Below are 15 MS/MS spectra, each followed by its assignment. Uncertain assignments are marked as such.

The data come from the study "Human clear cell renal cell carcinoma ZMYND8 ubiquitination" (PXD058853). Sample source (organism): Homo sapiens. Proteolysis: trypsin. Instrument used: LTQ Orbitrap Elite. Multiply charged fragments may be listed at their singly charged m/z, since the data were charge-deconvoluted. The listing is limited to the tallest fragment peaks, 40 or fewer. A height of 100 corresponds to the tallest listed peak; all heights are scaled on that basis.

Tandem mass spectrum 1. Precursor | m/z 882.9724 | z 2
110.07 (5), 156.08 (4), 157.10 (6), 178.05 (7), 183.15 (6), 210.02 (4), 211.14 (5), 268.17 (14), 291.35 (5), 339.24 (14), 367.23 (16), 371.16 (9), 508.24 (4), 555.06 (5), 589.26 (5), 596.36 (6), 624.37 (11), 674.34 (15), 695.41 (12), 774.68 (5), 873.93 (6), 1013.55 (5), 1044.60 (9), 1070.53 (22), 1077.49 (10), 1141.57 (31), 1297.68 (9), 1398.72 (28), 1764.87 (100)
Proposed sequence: PLGVTGVAGEPLPVDSEK
Estimated confidence: probable
Error: -0.2 ppm
Observed mass: 1763.930 Da
Assigned peaks:
110.07 5 unknown
156.08 4 unknown
157.10 6 int(GV)
178.05 7 unknown
183.15 6 a(2)
210.02 4 unknown
211.14 5 b(2)
268.17 14 b(3)
291.35 5 unknown
339.24 14 a(4)
367.23 16 b(4)
371.16 9 unknown
508.24 4 unknown
555.06 5 unknown
589.26 5 unknown
596.36 6 unknown
624.37 11 b(7)
674.34 15 y(6)
695.41 12 b(8)
774.68 5 unknown
873.93 6 unknown
1013.55 5 unknown
1044.60 9 unknown
1070.53 22 y(10)
1077.49 10 unknown
1141.57 31 y(11)
1297.68 9 unknown
1398.72 28 y(14)
1764.87 100 unknown

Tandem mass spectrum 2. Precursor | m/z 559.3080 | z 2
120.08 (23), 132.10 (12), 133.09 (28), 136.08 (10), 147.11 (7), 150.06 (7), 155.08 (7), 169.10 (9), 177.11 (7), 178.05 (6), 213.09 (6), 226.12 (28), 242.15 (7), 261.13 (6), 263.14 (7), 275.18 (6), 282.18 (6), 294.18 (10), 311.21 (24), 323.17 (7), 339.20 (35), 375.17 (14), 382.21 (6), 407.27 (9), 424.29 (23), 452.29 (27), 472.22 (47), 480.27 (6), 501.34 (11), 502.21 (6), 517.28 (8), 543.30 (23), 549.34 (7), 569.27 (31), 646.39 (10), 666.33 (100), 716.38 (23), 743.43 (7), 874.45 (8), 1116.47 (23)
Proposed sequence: GPALLPPPPQM
Estimated confidence: secure
Error: +1.2 ppm
Observed mass: 1116.601 Da
Cleavage: one end was not made by the enzyme
Assigned peaks:
120.08 23 unknown
132.10 12 unknown
133.09 28 unknown
136.08 10 unknown
147.11 7 unknown
150.06 7 y(1)
155.08 7 b(2)
169.10 9 int(PA)
177.11 7 unknown
178.05 6 unknown
213.09 6 unknown
226.12 28 b(3)
242.15 7 unknown
261.13 6 unknown
263.14 7 unknown
275.18 6 unknown
282.18 6 int(PAL)
294.18 10 unknown
311.21 24 a(4)
323.17 7 int(PPQ)
339.20 35 b(4)
375.17 14 y(3)
382.21 6 unknown
407.27 9 unknown
424.29 23 a(5)
452.29 27 b(5)
472.22 47 y(4)
480.27 6 unknown
501.34 11 unknown
502.21 6 unknown
517.28 8 int(PPPPQ)
543.30 23 unknown
549.34 7 b(6)
569.27 31 y(5)
646.39 10 b(7)
666.33 100 y(6)
716.38 23 unknown
743.43 7 unknown
874.45 8 unknown
1116.47 23 unknown

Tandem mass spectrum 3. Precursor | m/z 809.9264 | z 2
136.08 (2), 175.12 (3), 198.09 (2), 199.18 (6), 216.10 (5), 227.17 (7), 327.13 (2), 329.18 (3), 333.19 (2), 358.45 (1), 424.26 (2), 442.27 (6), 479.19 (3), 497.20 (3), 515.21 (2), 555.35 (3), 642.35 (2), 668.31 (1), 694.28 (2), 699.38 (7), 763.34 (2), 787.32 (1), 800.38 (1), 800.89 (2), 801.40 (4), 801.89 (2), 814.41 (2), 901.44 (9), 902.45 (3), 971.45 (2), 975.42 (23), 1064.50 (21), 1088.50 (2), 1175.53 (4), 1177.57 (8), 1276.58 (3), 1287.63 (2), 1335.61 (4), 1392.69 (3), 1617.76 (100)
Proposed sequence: ILSQIYSDGPGEALR
Estimated confidence: secure
Error: +1.2 ppm
Observed mass: 1617.838 Da
Cleavage: one end was not made by the enzyme
Assigned peaks:
136.08 2 imm(Y)
175.12 3 y(1)
198.09 2 unknown
199.18 6 a(2)
216.10 5 unknown
227.17 7 b(2)
327.13 2 int(DGPG)
329.18 3 int(LSQ)
333.19 2 unknown
358.45 1 unknown
424.26 2 b(4)-H2O
442.27 6 b(4)
479.19 3 unknown
497.20 3 unknown
515.21 2 unknown
555.35 3 b(5)
642.35 2 y(6)
668.31 1 unknown
694.28 2 unknown
699.38 7 y(7)
763.34 2 unknown
787.32 1 unknown
800.38 1 unknown
800.89 2 unknown
801.40 4 precursor-NH3(2+)
801.89 2 unknown
814.41 2 y(8)
901.44 9 y(9)
902.45 3 b(8)-H2O
971.45 2 unknown
975.42 23 unknown
1064.50 21 y(10)
1088.50 2 unknown
1175.53 4 unknown
1177.57 8 y(11)
1276.58 3 unknown
1287.63 2 y(12)-H2O
1335.61 4 unknown
1392.69 3 y(13)
1617.76 100 unknown

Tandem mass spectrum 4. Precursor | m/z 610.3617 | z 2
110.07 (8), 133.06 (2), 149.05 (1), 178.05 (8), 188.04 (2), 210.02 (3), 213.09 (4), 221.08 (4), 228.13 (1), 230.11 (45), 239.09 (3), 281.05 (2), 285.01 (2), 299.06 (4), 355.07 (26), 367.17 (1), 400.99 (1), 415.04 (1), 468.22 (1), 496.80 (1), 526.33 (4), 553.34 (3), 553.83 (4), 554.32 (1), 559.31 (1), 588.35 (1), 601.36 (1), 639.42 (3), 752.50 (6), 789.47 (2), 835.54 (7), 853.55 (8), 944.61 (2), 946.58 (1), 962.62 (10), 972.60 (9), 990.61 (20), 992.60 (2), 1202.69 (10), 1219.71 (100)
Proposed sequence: no peptide assigned
Observed mass: 1218.709 Da

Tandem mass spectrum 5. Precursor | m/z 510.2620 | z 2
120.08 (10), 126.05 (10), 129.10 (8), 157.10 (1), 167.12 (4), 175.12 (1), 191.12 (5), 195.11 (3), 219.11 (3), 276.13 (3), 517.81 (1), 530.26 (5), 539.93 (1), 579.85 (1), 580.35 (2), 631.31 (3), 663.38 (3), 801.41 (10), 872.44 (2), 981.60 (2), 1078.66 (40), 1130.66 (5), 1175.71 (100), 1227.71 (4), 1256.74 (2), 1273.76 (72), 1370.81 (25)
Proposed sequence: FAGLTPEER
Estimated confidence: probable
Error: +1.1 ppm
Observed mass: 1018.509 Da
Cleavage: one end was not made by the enzyme
Assigned peaks:
120.08 10 imm(F)
126.05 10 unknown
129.10 8 unknown
157.10 1 unknown
167.12 4 unknown
175.12 1 y(1)
191.12 5 a(2)
195.11 3 unknown
219.11 3 b(2)
276.13 3 b(3)
517.81 1 unknown
530.26 5 y(4)
539.93 1 unknown
579.85 1 unknown
580.35 2 unknown
631.31 3 y(5)
663.38 3 unknown
801.41 10 y(7)
872.44 2 y(8)
981.60 2 unknown
1078.66 40 unknown
1130.66 5 unknown
1175.71 100 unknown
1227.71 4 unknown
1256.74 2 unknown
1273.76 72 unknown
1370.81 25 unknown

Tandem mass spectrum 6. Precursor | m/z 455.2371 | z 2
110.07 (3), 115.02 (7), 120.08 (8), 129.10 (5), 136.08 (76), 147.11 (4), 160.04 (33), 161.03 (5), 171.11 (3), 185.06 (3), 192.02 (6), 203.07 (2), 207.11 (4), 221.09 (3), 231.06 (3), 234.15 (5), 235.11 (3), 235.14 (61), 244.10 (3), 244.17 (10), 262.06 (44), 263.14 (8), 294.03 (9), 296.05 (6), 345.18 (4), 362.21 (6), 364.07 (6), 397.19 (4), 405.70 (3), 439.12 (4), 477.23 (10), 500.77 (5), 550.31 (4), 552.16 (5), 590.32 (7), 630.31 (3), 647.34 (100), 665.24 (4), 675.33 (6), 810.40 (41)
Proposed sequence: VYGLDQSK
Estimated confidence: secure
Error: -0.8 ppm
Observed mass: 908.460 Da
Cleavage: one end was not made by the enzyme
Assigned peaks:
110.07 3 unknown
115.02 7 unknown
120.08 8 unknown
129.10 5 y(1)-H2O
136.08 76 imm(Y)
147.11 4 y(1)
160.04 33 unknown
161.03 5 unknown
171.11 3 int(GL)
185.06 3 unknown
192.02 6 unknown
203.07 2 unknown
207.11 4 unknown
221.09 3 int(YG)
231.06 3 unknown
234.15 5 y(2)
235.11 3 unknown
235.14 61 a(2)
244.10 3 unknown
244.17 10 unknown
262.06 44 unknown
263.14 8 b(2)
294.03 9 unknown
296.05 6 unknown
345.18 4 y(3)-NH3
362.21 6 y(3)
364.07 6 unknown
397.19 4 y(7)-NH3(2+)
405.70 3 y(7)(2+)
439.12 4 unknown
477.23 10 y(4)
500.77 5 unknown
550.31 4 unknown
552.16 5 unknown
590.32 7 y(5)
630.31 3 y(6)-NH3
647.34 100 y(6)
665.24 4 unknown
675.33 6 unknown
810.40 41 y(7)

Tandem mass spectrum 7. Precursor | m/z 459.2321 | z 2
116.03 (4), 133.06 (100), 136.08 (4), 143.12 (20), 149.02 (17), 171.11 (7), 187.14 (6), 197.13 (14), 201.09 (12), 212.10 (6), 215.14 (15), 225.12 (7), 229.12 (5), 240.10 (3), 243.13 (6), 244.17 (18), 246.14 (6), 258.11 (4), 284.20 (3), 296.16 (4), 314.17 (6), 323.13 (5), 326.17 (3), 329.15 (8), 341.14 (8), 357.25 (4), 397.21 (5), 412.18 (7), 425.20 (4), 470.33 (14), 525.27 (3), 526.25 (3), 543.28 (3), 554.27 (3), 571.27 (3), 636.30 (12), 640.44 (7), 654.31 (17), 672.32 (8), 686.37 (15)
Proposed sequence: ELAEQTLN
Estimated confidence: secure
Error: -0.6 ppm
Observed mass: 916.450 Da
Cleavage: one end was not made by the enzyme
Assigned peaks:
116.03 4 y(1)-NH3
133.06 100 y(1)
136.08 4 unknown
143.12 20 unknown
149.02 17 unknown
171.11 7 unknown
187.14 6 unknown
197.13 14 unknown
201.09 12 int(AE)
212.10 6 unknown
215.14 15 a(2)
225.12 7 b(2)-H2O
229.12 5 y(2)-NH3
240.10 3 int(EQ-H2O)
243.13 6 b(2)
244.17 18 unknown
246.14 6 y(2)
258.11 4 int(EQ)
284.20 3 unknown
296.16 4 b(3)-H2O
314.17 6 b(3)
323.13 5 unknown
326.17 3 unknown
329.15 8 int(AEQ)
341.14 8 unknown
357.25 4 unknown
397.21 5 unknown
412.18 7 unknown
425.20 4 b(4)-H2O
470.33 14 unknown
525.27 3 unknown
526.25 3 unknown
543.28 3 a(5)
554.27 3 unknown
571.27 3 b(5)
636.30 12 unknown
640.44 7 unknown
654.31 17 b(6)-H2O
672.32 8 b(6)
686.37 15 unknown

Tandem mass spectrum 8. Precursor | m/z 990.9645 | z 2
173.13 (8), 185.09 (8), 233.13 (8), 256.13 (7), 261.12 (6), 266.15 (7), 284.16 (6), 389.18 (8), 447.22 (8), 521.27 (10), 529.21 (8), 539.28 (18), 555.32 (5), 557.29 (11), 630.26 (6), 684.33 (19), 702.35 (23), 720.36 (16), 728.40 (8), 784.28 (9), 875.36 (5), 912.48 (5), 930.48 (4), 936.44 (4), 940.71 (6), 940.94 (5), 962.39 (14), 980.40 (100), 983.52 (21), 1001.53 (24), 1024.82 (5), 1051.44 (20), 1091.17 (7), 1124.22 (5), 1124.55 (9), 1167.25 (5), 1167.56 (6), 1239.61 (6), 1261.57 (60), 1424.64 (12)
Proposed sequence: TTAPSVYPLAPVC[Carbamidomethyl]GDTTGSS
Estimated confidence: probable
Error: -0.1 ppm
Observed mass: 1979.914 Da
Cleavage: one end was not made by the enzyme
Assigned peaks:
173.13 8 unknown
185.09 8 b(2)-H2O
233.13 8 int(YP-CO)
256.13 7 b(3)-H2O
261.12 6 int(YP)
266.15 7 int(PSV-H2O)
284.16 6 int(PSV)
389.18 8 unknown
447.22 8 int(PSVY)
521.27 10 unknown
529.21 8 int(PVC[Carbamidomethyl]GD)
539.28 18 b(6)-H2O
555.32 5 unknown
557.29 11 b(6)
630.26 6 int(PVC[Carbamidomethyl]GDT)
684.33 19 unknown
702.35 23 b(7)-H2O
720.36 16 b(7)
728.40 8 unknown
784.28 9 y(8)
875.36 5 unknown
912.48 5 b(9)-H2O
930.48 4 unknown
936.44 4 unknown
940.71 6 unknown
940.94 5 unknown
962.39 14 y(10)-H2O
980.40 100 y(10)
983.52 21 b(10)-H2O
1001.53 24 b(10)
1024.82 5 unknown
1051.44 20 y(11)
1091.17 7 unknown
1124.22 5 unknown
1124.55 9 unknown
1167.25 5 unknown
1167.56 6 unknown
1239.61 6 unknown
1261.57 60 y(13)
1424.64 12 y(14)

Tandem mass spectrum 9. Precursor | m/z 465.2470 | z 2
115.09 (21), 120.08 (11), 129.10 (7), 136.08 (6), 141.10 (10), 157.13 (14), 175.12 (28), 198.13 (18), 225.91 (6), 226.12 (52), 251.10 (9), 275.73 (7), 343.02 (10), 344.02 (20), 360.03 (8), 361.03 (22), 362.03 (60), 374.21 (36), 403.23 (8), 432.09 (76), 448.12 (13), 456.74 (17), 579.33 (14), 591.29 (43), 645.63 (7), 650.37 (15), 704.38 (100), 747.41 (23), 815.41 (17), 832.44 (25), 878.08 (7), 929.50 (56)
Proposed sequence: PQLGMIDR
Estimated confidence: secure
Error: -0.6 ppm
Observed mass: 928.479 Da
Assigned peaks:
115.09 21 unknown
120.08 11 unknown
129.10 7 unknown
136.08 6 unknown
141.10 10 unknown
157.13 14 unknown
175.12 28 y(1)
198.13 18 a(2)
225.91 6 unknown
226.12 52 b(2)
251.10 9 unknown
275.73 7 unknown
343.02 10 unknown
344.02 20 unknown
360.03 8 unknown
361.03 22 unknown
362.03 60 unknown
374.21 36 unknown
403.23 8 y(3)
432.09 76 unknown
448.12 13 unknown
456.74 17 precursor-NH3(2+)
579.33 14 unknown
591.29 43 y(5)
645.63 7 unknown
650.37 15 unknown
704.38 100 y(6)
747.41 23 unknown
815.41 17 y(7)-NH3
832.44 25 y(7)
878.08 7 unknown
929.50 56 unknown

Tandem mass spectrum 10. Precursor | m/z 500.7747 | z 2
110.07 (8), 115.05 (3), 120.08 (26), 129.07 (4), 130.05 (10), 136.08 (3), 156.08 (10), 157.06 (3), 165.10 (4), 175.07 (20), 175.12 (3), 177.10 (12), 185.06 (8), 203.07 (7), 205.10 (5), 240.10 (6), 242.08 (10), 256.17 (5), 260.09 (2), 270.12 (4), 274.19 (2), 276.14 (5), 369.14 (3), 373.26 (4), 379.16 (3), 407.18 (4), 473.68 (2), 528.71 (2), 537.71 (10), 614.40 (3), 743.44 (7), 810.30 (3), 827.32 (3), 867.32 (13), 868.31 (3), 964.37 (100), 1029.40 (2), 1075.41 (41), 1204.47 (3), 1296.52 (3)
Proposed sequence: EQELQVVR
Estimated confidence: probable
Error: -0.1 ppm
Observed mass: 999.535 Da
Assigned peaks:
110.07 8 unknown
115.05 3 unknown
120.08 26 unknown
129.07 4 unknown
130.05 10 unknown
136.08 3 unknown
156.08 10 unknown
157.06 3 unknown
165.10 4 unknown
175.07 20 unknown
175.12 3 y(1)
177.10 12 unknown
185.06 8 unknown
203.07 7 unknown
205.10 5 unknown
240.10 6 b(2)-H2O
242.08 10 unknown
256.17 5 unknown
260.09 2 unknown
270.12 4 unknown
274.19 2 y(2)
276.14 5 unknown
369.14 3 b(3)-H2O
373.26 4 y(3)
379.16 3 unknown
407.18 4 unknown
473.68 2 unknown
528.71 2 unknown
537.71 10 unknown
614.40 3 y(5)
743.44 7 y(6)
810.30 3 unknown
827.32 3 unknown
867.32 13 unknown
868.31 3 unknown
964.37 100 unknown
1029.40 2 unknown
1075.41 41 unknown
1204.47 3 unknown
1296.52 3 unknown

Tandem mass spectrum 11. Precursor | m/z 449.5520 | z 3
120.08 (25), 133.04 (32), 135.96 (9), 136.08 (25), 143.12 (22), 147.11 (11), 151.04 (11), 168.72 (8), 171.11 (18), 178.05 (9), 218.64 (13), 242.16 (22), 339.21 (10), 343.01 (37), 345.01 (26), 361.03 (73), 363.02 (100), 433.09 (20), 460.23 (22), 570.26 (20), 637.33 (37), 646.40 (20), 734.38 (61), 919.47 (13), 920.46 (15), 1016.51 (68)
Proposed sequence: VAC[Carbamidomethyl]PPMYHLMK
Estimated confidence: favoured
Observed mass: 1345.634 Da
Assigned peaks:
120.08 25 unknown
133.04 32 imm(C(cam))
135.96 9 unknown
136.08 25 imm(Y)
143.12 22 a(2)
147.11 11 y(1)
151.04 11 unknown
168.72 8 unknown
171.11 18 b(2)
178.05 9 unknown
218.64 13 unknown
242.16 22 unknown
339.21 10 unknown
343.01 37 unknown
345.01 26 unknown
361.03 73 unknown
363.02 100 unknown
433.09 20 unknown
460.23 22 y(7)(2+)
570.26 20 unknown
637.33 37 unknown
646.40 20 unknown
734.38 61 unknown
919.47 13 unknown
920.46 15 unknown
1016.51 68 y(8)

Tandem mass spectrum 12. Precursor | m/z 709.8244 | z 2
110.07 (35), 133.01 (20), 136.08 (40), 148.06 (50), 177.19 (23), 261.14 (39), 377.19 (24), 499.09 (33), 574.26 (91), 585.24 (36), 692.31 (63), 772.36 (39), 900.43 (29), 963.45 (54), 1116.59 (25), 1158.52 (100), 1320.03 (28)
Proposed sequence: HSSVYPTQEELE
Estimated confidence: probable
Error: -1.3 ppm
Observed mass: 1417.634 Da
Cleavage: one end was not made by the enzyme
Assigned peaks:
110.07 35 imm(H)
133.01 20 unknown
136.08 40 imm(Y)
148.06 50 y(1)
177.19 23 unknown
261.14 39 y(2)
377.19 24 unknown
499.09 33 unknown
574.26 91 b(5)
585.24 36 unknown
692.31 63 unknown
772.36 39 b(7)
900.43 29 b(8)
963.45 54 unknown
1116.59 25 unknown
1158.52 100 b(10)
1320.03 28 unknown

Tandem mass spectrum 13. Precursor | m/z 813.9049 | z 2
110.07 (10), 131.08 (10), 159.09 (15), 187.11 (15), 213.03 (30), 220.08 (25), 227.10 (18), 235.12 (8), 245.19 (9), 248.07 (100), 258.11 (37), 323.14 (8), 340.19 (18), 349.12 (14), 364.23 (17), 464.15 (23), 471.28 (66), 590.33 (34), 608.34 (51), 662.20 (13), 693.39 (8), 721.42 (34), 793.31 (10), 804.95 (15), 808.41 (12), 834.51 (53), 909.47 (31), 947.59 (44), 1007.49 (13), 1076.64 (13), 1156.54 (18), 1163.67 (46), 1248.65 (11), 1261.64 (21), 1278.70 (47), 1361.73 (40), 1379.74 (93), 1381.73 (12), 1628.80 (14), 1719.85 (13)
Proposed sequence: SC[Carbamidomethyl]TDSELLLHPELL
Estimated confidence: secure
Error: -1.1 ppm
Observed mass: 1625.795 Da
Cleavage: one end was not made by the enzyme
Assigned peaks:
110.07 10 imm(H)
131.08 10 unknown
159.09 15 unknown
187.11 15 unknown
213.03 30 unknown
220.08 25 a(2)
227.10 18 int(PE)
235.12 8 int(HP)
245.19 9 y(2)
248.07 100 b(2)
258.11 37 unknown
323.14 8 unknown
340.19 18 int(PEL)
349.12 14 b(3)
364.23 17 int(LLH)
464.15 23 b(4)
471.28 66 y(4)
590.33 34 y(5)-H2O
608.34 51 y(5)
662.20 13 b(6)-H2O
693.39 8 unknown
721.42 34 y(6)
793.31 10 b(7)
804.95 15 unknown
808.41 12 unknown
834.51 53 y(7)
909.47 31 unknown
947.59 44 y(8)
1007.49 13 unknown
1076.64 13 y(9)
1156.54 18 b(10)
1163.67 46 y(10)
1248.65 11 unknown
1261.64 21 unknown
1278.70 47 y(11)
1361.73 40 y(12)-H2O
1379.74 93 y(12)
1381.73 12 unknown
1628.80 14 unknown
1719.85 13 unknown

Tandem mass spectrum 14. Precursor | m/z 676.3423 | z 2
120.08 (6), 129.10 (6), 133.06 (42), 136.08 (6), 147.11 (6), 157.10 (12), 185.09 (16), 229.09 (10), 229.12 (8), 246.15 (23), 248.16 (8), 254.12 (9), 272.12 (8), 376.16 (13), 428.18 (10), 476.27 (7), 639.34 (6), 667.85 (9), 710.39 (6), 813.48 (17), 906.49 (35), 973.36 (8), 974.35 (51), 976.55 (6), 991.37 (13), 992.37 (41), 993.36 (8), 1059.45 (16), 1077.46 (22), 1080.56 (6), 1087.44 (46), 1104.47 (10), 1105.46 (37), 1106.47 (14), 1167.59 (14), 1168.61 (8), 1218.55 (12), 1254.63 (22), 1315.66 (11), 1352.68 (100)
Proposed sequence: PSSSSPVAYVETK
Estimated confidence: secure
Error: +2.5 ppm
Observed mass: 1350.670 Da
Assigned peaks:
120.08 6 unknown
129.10 6 y(1)-H2O
133.06 42 unknown
136.08 6 imm(Y)
147.11 6 y(1)
157.10 12 a(2)
185.09 16 b(2)
229.09 10 unknown
229.12 8 unknown
246.15 23 unknown
248.16 8 y(2)
254.12 9 b(3)-H2O
272.12 8 b(3)
376.16 13 unknown
428.18 10 b(5)-H2O
476.27 7 y(4)
639.34 6 y(5)
667.85 9 unknown
710.39 6 y(6)
813.48 17 unknown
906.49 35 y(8)
973.36 8 unknown
974.35 51 unknown
976.55 6 unknown
991.37 13 unknown
992.37 41 unknown
993.36 8 unknown
1059.45 16 unknown
1077.46 22 unknown
1080.56 6 y(10)
1087.44 46 unknown
1104.47 10 unknown
1105.46 37 unknown
1106.47 14 unknown
1167.59 14 y(11)
1168.61 8 unknown
1218.55 12 unknown
1254.63 22 y(12)
1315.66 11 unknown
1352.68 100 unknown

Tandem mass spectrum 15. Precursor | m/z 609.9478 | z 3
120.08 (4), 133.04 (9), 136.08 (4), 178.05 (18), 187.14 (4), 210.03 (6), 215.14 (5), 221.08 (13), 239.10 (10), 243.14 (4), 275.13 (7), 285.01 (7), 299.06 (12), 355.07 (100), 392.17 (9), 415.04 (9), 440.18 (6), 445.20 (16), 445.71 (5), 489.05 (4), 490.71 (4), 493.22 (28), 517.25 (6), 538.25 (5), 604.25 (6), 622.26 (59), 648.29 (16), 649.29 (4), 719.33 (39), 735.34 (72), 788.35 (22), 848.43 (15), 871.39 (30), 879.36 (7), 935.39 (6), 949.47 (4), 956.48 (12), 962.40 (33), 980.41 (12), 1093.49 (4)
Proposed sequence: HHIEMAC[Carbamidomethyl]TLLETC[Carbamidomethyl]GR
Estimated confidence: secure
Error: -0.6 ppm
Observed mass: 1826.822 Da
Cleavage: one end was not made by the enzyme
Assigned peaks:
120.08 4 unknown
133.04 9 imm(C(cam))
136.08 4 unknown
178.05 18 unknown
187.14 4 int(TL-CO)
210.03 6 unknown
215.14 5 int(TL)
221.08 13 unknown
239.10 10 unknown
243.14 4 int(IE)
275.13 7 b(2)
285.01 7 unknown
299.06 12 unknown
355.07 100 unknown
392.17 9 y(3)
415.04 9 unknown
440.18 6 b(7)(2+)
445.20 16 unknown
445.71 5 unknown
489.05 4 unknown
490.71 4 b(8)(2+)
493.22 28 y(4)
517.25 6 b(4)
538.25 5 b(9)-H2O(2+)
604.25 6 y(5)-H2O
622.26 59 y(5)
648.29 16 b(5)
649.29 4 unknown
719.33 39 b(6)
735.34 72 y(6)
788.35 22 unknown
848.43 15 y(7)
871.39 30 unknown
879.36 7 b(7)
935.39 6 unknown
949.47 4 y(8)
956.48 12 unknown
962.40 33 b(8)-H2O
980.41 12 b(8)
1093.49 4 b(9)